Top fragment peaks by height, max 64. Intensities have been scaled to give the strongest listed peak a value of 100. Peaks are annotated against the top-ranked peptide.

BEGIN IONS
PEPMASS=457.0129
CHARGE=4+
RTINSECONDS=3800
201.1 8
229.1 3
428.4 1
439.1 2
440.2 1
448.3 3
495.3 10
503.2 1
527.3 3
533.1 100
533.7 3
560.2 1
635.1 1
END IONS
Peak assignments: y(13)+++ (533.1) | y(12)+++ (495.3) | a(2) (201.1) | b(2) (229.1) | b(4)-NH3 (439.1)
Assignment: DIINHLNYK(+8.01)QPQVVK(+8.01)
Probability correct: 65%
Neutral mass: 1824.022 Da

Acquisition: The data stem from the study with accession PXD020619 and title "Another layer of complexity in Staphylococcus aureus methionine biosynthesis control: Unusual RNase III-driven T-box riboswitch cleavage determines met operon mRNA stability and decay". The origin of the sample is Staphylococcus aureus subsp. aureus str. Newman. The digest was prepared with trypsin. The fragmentation method was CID. Low-resolution MS/MS; allow 0.5 m/z on fragment masses.